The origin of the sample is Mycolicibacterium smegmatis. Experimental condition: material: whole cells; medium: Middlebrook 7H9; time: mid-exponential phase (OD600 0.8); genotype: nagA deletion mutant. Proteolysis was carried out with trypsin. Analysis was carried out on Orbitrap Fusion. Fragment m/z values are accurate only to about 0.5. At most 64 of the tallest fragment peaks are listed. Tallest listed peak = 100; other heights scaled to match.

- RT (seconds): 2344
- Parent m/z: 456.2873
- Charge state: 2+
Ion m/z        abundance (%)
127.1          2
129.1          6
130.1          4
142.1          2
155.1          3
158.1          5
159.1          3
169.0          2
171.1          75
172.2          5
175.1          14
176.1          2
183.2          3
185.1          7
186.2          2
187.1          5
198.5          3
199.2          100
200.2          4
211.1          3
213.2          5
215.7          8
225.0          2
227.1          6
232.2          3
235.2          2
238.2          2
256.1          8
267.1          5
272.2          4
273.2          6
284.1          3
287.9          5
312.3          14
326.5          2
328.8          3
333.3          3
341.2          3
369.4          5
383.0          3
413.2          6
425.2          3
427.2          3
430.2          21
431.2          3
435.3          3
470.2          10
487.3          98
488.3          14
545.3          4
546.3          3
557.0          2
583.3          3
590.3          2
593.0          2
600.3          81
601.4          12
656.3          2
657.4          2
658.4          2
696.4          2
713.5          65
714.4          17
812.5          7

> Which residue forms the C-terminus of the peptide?
Arginine [R].

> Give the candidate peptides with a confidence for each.
VVILGPTGR (prob. 99%)

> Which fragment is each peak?
158.1 [y1-NH3], 171.1 [a2], 175.1 [y1], 199.2 [b2], 232.2 [y2], 312.3 [b3], 333.3 [y3], 413.2 [y4-NH3], 425.2 [b4], 430.2 [y4], 431.2 [y4 13C], 470.2 [y5-NH3], 487.3 [y5], 488.3 [y5 13C], 583.3 [y6-NH3], 600.3 [y6], 601.4 [y6 13C], 696.4 [y7-NH3], 713.5 [y7], 714.4 [y7 13C], 812.5 [y8]

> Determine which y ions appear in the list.
y1, y2, y3, y4, y5, y6, y7 and y8.

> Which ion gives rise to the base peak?
The annotation at m/z 199.2 is b2, which stands for the first 2 residues (VV), charge 1+.

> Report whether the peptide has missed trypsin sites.
None present.